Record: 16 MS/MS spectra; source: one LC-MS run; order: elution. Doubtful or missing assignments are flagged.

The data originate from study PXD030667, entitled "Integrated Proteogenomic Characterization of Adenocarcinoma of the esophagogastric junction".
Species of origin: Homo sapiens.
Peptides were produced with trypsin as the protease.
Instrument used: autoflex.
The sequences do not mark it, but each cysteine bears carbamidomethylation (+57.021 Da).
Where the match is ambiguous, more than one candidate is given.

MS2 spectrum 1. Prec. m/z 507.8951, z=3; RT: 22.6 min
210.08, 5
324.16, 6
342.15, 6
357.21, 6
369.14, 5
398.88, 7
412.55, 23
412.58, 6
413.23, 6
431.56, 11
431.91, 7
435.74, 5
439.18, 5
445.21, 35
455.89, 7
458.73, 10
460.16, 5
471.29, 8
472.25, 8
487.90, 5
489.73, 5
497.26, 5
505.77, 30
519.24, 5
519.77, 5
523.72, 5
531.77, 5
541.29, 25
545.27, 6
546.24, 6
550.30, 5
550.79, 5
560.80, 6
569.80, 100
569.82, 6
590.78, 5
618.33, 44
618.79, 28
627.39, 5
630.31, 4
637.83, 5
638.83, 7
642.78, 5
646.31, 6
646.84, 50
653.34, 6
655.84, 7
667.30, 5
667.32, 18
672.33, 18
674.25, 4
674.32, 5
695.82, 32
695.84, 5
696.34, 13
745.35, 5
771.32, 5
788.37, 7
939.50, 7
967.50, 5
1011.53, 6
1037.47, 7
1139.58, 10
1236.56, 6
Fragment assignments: 569.80 [y12-H3PO4^2], 646.84 [y14-H3PO4^2], 618.33 [y13-H3PO4^2], 445.21 [y13^3], 695.82 [y14^2], 505.77 [y10-H3PO4^2], 618.79 [y12^2], 541.29 [y11-H3PO4^2], 667.32 [y13^2], 471.29 [y4], 1037.47 [y9], 939.50 [y9-H3PO4], 357.21 [y3-NH3], 1236.56 [y12], 546.24 [y10-NH3^2], 627.39 [y5], 519.24 [y9^2], 435.74 [y8^2]
Sequence: MGPGAAS[+79.9663]GGERPNLK
Probability: 99%

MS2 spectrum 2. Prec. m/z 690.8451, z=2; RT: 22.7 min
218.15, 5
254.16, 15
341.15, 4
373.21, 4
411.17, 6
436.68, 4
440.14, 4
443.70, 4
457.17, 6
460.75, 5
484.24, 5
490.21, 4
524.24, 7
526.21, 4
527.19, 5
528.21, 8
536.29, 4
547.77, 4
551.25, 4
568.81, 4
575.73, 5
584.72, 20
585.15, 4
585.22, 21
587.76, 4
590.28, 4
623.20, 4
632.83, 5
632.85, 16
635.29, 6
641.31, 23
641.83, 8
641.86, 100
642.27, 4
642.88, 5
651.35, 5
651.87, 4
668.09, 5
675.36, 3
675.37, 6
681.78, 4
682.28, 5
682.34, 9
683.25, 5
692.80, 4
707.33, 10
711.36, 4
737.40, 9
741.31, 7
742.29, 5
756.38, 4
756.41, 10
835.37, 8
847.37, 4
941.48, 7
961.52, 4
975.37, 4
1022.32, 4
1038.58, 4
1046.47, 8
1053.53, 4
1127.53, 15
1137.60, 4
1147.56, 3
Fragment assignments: 641.86 [p-H3PO4^2], 254.16 [b2], 1127.53 [y10], 737.40 [b7-H3PO4], 682.34 [p-NH3^2], 835.37 [b7], 1046.47 [b9-H2O], 524.24 [b9-NH3^2], 635.29 [b5], 675.37 [y6], 218.15 [y2], 568.81 [b11-H3PO4^2]
Sequence: RPS[+79.9663]TIAEQTVAK
Probability: 65%
Could also be: RPST[+79.9663]IAEQTVAK (confidence 30%)
The fragments leave the site open.

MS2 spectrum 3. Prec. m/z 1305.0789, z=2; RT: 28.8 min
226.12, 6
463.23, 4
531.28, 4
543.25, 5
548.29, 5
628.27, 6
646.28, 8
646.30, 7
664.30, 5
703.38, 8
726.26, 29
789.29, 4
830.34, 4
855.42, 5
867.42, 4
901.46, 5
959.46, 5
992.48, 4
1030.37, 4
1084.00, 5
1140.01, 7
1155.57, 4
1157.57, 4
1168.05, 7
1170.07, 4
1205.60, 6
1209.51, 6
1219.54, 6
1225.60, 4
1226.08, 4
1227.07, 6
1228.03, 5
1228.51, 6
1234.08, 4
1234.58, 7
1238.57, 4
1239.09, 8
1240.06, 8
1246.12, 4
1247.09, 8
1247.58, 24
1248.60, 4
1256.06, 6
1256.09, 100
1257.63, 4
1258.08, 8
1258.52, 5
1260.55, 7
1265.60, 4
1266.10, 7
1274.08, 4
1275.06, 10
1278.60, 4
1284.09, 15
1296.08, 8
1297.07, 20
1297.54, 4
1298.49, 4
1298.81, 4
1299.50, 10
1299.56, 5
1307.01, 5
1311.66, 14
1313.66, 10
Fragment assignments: 1256.09 [p-H3PO4^2], 726.26 [b5], 1311.66 [y12], 703.38 [y7], 1296.08 [p-H2O^2], 628.27 [b5-H3PO4], 1209.51 [b22-NH3^2], 1084.00 [y20-H2O^2], 855.42 [y16^2], 1298.49 [b11], 1155.57 [y11]
Sequence: TRS[+79.9663]WDSSSPVDRPEPEAASPTTR
Probability: 25%
Could also be: T[+79.9663]RSWDSSSPVDRPEPEAASPTTR (confidence 20%); TRSWDSS[+79.9663]SPVDRPEPEAASPTTR (confidence 5%); TRSWDS[+79.9663]SSPVDRPEPEAASPTTR (confidence 5%); none of these (confidence 45%)
The fragments leave the site open.

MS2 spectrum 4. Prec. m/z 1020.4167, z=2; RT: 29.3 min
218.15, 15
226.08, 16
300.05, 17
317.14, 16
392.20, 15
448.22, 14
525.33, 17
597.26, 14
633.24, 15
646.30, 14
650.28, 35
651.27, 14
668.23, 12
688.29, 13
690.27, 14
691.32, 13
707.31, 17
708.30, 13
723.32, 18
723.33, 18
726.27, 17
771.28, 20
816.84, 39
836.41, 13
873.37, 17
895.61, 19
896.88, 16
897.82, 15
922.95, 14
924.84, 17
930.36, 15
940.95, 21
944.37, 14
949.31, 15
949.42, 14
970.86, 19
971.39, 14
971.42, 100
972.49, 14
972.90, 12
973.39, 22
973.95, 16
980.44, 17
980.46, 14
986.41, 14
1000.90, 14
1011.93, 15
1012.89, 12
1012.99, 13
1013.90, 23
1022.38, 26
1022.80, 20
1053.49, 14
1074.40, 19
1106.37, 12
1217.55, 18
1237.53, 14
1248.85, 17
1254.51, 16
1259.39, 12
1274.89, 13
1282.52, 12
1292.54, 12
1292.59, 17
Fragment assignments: 971.42 [p-H3PO4^2], 816.84 [y14^2], 650.28 [b5], 723.33 [y6], 1292.59 [y12-H3PO4], 707.31 [b6], 633.24 [b5-NH3], 218.15 [y2], 930.36 [y16-NH3^2], 690.27 [b6-NH3], 836.41 [y7]
Sequence: YEDNKGS[+79.9663]NDTIFDNEAK
Probability: 65%
Could also be: YEDNKGSNDT[+79.9663]IFDNEAK (confidence 25%)
The fragments leave the site open.

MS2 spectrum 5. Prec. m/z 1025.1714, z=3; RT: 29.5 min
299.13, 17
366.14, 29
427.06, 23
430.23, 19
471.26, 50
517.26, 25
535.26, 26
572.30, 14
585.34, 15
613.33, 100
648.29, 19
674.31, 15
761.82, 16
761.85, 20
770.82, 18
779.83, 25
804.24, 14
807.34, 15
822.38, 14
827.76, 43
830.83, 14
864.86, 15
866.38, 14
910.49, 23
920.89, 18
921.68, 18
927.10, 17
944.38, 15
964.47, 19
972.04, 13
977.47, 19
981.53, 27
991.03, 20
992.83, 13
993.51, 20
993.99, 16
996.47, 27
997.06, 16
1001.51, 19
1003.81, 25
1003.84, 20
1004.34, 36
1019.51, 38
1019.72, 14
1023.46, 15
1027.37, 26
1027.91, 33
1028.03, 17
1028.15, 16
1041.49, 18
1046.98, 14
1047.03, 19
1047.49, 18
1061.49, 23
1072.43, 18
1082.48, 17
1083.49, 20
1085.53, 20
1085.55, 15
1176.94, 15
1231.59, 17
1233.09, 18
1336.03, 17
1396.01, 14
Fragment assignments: 613.33 [b7], 471.26 [b5], 981.53 [b11], 517.26 [y5], 910.49 [b10], 1085.53 [b23-NH3^2], 430.23 [y4], 1082.48 [y22^2], 1085.55 [y11], 1046.98 [y21^2]
Sequence: KAEAAAAPTVAPGPAQPGHVS[+79.9663]PTPATTSPGEK
Probability: 60%
Could also be: none of these (confidence 40%)

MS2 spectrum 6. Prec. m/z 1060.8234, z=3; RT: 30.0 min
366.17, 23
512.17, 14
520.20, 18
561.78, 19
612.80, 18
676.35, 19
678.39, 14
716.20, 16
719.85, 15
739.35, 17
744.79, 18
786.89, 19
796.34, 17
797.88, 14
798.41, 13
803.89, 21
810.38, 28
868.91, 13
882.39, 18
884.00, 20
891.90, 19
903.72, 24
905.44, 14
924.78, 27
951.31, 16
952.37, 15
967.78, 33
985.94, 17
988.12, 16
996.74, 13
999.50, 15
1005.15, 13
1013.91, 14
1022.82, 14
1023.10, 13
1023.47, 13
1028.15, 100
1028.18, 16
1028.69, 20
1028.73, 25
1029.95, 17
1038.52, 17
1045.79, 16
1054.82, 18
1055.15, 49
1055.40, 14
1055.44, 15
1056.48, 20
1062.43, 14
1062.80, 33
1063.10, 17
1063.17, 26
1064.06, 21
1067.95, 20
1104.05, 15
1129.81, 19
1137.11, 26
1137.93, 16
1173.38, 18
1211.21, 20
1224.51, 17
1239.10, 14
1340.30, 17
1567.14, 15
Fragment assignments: 1028.15 [p-H3PO4^3], 1055.15 [p-NH3^3], 810.38 [y8], 803.89 [y16^2], 561.78 [y11^2], 676.35 [y13^2], 1054.82 [p-H2O^3], 1029.95 [b21^2], 1224.51 [b12-H2O], 719.85 [y14^2], 868.91 [y17-NH3^2], 1005.15 [y31^3]
Sequence: S[+79.9663]LEPAENVHGAGGGAFPASQTPSKPASADGHR
Probability: 55%
Could also be: none of these (confidence 45%)

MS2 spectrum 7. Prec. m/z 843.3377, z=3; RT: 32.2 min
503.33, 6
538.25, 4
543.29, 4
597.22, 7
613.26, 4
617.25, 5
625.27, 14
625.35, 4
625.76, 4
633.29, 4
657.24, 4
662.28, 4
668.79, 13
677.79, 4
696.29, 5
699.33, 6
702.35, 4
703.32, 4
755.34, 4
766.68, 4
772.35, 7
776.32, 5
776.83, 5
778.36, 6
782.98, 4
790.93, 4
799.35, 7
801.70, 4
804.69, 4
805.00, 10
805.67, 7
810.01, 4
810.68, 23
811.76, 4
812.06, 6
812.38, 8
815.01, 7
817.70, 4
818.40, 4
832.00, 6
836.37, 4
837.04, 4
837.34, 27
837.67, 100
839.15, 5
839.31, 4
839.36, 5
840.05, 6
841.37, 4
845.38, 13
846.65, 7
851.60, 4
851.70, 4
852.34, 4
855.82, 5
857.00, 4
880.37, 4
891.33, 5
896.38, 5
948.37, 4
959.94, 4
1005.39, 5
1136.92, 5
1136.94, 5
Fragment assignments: 837.67 [p-NH3^3], 837.34 [p-H2O^3], 810.68 [p-H3PO4^3], 503.33 [y4], 855.82 [y13^2], 891.33 [y14^2], 1005.39 [y16^2], 617.25 [b5-NH3], 818.40 [b7], 538.25 [b9^2]
Sequence: QKDFDIAEQNES[+79.9663]S[+79.9663]DEESLRK
Probability: 50%
Could also be: QKDFDIAEQNESS[+79.9663]DEES[+79.9663]LRK (confidence 20%); QKDFDIAEQNES[+79.9663]SDEES[+79.9663]LRK (confidence 20%)
The fragments leave the site open.

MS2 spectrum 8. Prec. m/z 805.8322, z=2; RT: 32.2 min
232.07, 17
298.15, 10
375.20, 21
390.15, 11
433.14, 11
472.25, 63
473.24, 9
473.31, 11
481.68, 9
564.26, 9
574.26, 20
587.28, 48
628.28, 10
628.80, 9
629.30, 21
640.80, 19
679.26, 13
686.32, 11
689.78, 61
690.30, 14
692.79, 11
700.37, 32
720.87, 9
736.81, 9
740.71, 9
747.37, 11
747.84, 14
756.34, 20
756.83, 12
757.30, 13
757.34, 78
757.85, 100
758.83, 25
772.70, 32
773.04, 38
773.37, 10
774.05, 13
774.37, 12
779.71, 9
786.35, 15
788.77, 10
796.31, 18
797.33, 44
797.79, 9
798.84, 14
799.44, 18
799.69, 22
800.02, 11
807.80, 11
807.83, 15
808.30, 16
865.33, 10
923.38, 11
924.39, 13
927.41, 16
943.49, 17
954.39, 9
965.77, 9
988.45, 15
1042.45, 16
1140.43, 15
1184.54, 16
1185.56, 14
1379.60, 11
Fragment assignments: 472.25 [y4], 587.28 [y5], 797.33 [p-NH3^2], 700.37 [y6], 375.20 [y3], 799.44 [y7], 943.49 [y9]
Sequence: SGGGAGS[+79.9663]NGSVLDPAER
Probability: 70%
Could also be: S[+79.9663]GGGAGSNGSVLDPAER (confidence 20%)
The fragments leave the site open.

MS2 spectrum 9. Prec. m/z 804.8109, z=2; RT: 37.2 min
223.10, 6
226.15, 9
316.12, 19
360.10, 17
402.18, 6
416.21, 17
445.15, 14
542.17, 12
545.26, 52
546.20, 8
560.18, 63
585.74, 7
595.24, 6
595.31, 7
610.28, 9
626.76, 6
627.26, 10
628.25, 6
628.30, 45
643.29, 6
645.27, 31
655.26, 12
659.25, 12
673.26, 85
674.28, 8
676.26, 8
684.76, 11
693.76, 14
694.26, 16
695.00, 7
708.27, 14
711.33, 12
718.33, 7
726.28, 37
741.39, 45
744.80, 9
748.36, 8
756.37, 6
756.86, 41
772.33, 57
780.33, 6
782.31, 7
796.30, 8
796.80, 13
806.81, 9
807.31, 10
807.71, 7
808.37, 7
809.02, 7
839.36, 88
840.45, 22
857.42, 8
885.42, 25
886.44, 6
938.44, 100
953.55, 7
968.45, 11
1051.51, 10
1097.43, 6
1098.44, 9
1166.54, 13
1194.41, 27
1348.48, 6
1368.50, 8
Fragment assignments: 796.80 [p-NH3^2 M+1], 711.33 [y7], 610.28 [y6], 796.30 [p-NH3^2], 1368.50 [b14-H2O], 223.10 [y2]
Sequence: AGMTSS[+79.9663]PDATTGQTFG
Probability: 40%
Could also be: AGMTS[+79.9663]SPDATTGQTFG (confidence 15%); none of these (confidence 45%)
The fragments leave the site open.

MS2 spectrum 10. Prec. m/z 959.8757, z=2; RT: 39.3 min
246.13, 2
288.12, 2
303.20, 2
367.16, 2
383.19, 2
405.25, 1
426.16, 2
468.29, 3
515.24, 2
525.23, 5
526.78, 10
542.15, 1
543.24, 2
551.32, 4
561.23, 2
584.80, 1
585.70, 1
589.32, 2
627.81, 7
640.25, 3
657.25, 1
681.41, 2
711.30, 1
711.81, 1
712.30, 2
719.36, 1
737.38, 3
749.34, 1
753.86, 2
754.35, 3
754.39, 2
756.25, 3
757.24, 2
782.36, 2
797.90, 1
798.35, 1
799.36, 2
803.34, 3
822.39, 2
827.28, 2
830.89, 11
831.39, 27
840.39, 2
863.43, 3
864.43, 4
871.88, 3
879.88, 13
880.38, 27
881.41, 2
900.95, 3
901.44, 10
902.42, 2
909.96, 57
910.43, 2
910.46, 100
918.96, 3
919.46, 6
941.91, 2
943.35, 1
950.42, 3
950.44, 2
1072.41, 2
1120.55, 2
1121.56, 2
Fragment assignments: 756.25 [b7], 1072.41 [b11-H3PO4], 827.28 [b8], 543.24 [b6-H3PO4], 589.32 [y6], 542.15 [b5], 749.34 [y7]
Sequence: TSAS[+79.9663]DVDADNNCLGTEVA
Probability: 50%
Could also be: TS[+79.9663]ASDVDADNNCLGTEVA (confidence 25%); T[+79.9663]SASDVDADNNCLGTEVA (confidence 10%)
The fragments leave the site open.

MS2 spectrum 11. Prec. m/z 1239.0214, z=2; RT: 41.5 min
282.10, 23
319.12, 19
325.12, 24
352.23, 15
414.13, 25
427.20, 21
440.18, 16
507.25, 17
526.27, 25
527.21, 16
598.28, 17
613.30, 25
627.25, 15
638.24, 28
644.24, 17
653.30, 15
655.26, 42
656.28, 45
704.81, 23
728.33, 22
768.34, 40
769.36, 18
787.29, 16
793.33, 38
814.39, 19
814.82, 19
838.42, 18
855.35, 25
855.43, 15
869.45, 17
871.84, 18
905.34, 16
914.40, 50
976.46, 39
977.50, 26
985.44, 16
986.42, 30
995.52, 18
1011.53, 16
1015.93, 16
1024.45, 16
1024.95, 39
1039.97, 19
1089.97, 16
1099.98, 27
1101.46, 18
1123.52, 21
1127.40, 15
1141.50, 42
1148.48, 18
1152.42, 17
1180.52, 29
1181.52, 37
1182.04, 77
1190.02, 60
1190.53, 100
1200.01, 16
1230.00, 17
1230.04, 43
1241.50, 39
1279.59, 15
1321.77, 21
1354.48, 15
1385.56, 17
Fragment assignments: 1190.02 [p-H3PO4^2], 914.40 [y8], 1230.04 [p-H2O^2], 1141.50 [y11-H3PO4], 655.26 [b6], 768.34 [b7], 1181.52 [y21^2], 638.24 [b6-NH3], 977.50 [b9-NH3], 613.30 [y5], 526.27 [y4], 855.35 [y15^2], 728.33 [y6], 427.20 [y3], 1152.42 [y10], 1385.56 [y13-H3PO4], 985.44 [y9], 527.21 [b5], 1024.45 [y18^2], 1015.93 [y18-NH3^2], 1354.48 [y12]
Sequence: DGEQPQILLEDSS[+79.9663]AGEDSVHDR
Probability: 90%
Could also be: DGEQPQILLEDS[+79.9663]SAGEDSVHDR (confidence 5%)
The fragments leave the site open.

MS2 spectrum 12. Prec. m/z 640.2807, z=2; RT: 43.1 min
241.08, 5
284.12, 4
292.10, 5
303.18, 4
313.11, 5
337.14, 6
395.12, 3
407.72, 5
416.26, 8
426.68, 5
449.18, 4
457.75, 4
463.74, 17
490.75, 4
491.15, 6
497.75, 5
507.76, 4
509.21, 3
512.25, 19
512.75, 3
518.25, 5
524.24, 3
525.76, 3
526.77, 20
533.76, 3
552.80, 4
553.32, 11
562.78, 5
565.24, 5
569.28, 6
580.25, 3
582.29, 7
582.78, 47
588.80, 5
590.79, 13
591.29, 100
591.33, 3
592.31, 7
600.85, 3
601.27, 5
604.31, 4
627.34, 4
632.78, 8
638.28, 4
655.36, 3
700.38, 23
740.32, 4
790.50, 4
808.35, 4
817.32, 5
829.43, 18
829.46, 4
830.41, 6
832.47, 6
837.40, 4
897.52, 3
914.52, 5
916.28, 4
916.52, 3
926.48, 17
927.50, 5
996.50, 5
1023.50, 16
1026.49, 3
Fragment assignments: 591.29 [p-H3PO4^2], 700.38 [y5], 829.43 [y6], 926.48 [y7], 463.74 [y7^2], 553.32 [y4], 416.26 [y3], 303.18 [y2]
Sequence: WS[+79.9663]PEFHLQR
Probability: 99%

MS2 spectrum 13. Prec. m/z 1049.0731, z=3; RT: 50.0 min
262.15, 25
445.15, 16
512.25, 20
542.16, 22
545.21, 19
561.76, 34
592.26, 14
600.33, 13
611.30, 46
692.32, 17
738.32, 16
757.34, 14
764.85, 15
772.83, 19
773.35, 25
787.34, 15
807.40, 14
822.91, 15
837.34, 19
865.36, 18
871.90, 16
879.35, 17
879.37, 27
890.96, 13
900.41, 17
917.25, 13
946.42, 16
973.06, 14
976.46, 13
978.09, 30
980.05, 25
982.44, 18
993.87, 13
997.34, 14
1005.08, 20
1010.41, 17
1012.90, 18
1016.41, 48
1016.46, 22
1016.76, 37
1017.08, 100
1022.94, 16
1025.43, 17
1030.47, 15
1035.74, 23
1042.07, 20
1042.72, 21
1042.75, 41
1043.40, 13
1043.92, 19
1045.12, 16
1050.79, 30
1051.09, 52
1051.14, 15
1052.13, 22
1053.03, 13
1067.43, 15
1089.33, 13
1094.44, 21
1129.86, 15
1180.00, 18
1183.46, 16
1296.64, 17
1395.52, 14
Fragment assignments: 1016.41 [p-H3PO4^3], 611.30 [y11^2], 561.76 [y10^2], 262.15 [y2], 542.16 [b5-H3PO4], 772.83 [y13^2], 1180.00 [y21^2], 1043.40 [p-NH3^3]
Sequence: AS[+79.9663]FS[+79.9663]SFDTTDEGPVYCVPHEEAPAESR
Probability: 25%
Could also be: ASFS[+79.9663]S[+79.9663]FDTTDEGPVYCVPHEEAPAESR (confidence 15%); AS[+79.9663]FSS[+79.9663]FDTTDEGPVYCVPHEEAPAESR (confidence 15%); none of these (confidence 45%)
The fragments leave the site open.

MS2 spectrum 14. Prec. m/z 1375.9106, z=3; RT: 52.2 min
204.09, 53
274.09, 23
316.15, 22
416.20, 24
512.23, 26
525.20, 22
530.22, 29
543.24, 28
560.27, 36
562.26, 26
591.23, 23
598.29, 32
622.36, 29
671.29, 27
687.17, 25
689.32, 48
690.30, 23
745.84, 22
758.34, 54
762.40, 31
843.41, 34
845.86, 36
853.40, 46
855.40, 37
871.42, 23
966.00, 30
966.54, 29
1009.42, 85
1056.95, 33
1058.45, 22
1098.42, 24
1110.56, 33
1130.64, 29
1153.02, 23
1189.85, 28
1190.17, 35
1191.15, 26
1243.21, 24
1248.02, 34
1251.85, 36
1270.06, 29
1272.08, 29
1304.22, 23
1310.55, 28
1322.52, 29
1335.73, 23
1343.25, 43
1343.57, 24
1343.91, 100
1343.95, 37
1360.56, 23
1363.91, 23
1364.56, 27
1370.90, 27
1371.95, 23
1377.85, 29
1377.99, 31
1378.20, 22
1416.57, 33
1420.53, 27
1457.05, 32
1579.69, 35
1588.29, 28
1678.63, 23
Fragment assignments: 1009.42 [y8], 758.34 [b8-H3PO4], 1343.25 [p-H3PO4^3], 1056.95 [y19^2], 1416.57 [y25^2], 671.29 [b7-H3PO4], 871.42 [b9-H3PO4], 745.84 [y13^2]
Sequence: S[+79.9663]QSASVESIPEVLEECTSPADHSDSASVHDMDYVNPR
Probability: 40%
Could also be: SQSASVES[+79.9663]IPEVLEECTSPADHSDSASVHDMDYVNPR (confidence 10%); SQSASVESIPEVLEECTS[+79.9663]PADHSDSASVHDMDYVNPR (confidence 5%); none of these (confidence 45%)
The fragments leave the site open.

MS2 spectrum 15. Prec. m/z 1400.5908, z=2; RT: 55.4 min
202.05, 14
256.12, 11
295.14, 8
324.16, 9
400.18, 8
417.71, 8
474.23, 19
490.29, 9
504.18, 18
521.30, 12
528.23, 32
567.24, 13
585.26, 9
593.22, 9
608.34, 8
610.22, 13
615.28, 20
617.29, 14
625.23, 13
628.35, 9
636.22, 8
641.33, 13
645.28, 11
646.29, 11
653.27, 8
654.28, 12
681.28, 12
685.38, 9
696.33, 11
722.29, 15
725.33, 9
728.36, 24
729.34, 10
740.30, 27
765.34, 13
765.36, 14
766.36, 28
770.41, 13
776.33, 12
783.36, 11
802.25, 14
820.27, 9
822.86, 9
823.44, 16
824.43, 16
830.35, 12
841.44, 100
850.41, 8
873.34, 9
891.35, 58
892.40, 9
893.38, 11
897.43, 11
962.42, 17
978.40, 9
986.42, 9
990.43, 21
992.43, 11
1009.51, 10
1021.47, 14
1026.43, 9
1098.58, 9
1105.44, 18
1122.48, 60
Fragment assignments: 841.44 [b10], 1122.48 [y10], 1105.44 [y10-NH3], 823.44 [b10-H2O], 770.41 [b9], 521.30 [b6-H2O], 645.28 [int(PPSSEF)], 1009.51 [b12], 400.18 [int(PAGSS)], 608.34 [b7-H2O]
Sequence: LLSPAGSSGAPAS[+79.9663]PACSSPPSSEFMDVN
Probability: 25%
Could also be: LLSPAGSSGAPASPACSS[+79.9663]PPSSEFMDVN (confidence 25%); LLSPAGSSGAPASPACS[+79.9663]SPPSSEFMDVN (confidence 5%); none of these (confidence 45%)
The fragments leave the site open.

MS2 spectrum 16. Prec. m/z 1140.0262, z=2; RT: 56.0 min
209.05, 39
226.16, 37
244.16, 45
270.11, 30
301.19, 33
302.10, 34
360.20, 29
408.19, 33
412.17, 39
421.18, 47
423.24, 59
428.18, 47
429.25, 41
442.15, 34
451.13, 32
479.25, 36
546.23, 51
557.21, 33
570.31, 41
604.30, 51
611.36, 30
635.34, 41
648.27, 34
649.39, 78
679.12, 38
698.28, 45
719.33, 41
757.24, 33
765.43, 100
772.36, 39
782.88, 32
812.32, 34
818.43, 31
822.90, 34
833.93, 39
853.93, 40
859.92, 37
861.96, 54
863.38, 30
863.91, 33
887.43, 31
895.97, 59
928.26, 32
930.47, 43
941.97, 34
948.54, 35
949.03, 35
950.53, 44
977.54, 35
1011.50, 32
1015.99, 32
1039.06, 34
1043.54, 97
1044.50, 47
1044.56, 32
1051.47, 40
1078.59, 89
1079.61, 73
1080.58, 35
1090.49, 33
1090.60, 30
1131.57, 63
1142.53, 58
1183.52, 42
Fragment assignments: 1078.59 [y9], 649.39 [y5], 895.97 [y17-H3PO4^2], 423.24 [y3], 950.53 [y8], 557.21 [b6-H3PO4]
Sequence: DTSSS[+79.9663]PTTGSTVQSVDLIFTR
Probability: 40%
Could also be: DTSSSPTTGS[+79.9663]TVQSVDLIFTR (confidence 15%); DTSSSPTT[+79.9663]GSTVQSVDLIFTR (confidence 5%); DTSSSPTTGST[+79.9663]VQSVDLIFTR (confidence 5%); none of these (confidence 35%)
The fragments leave the site open.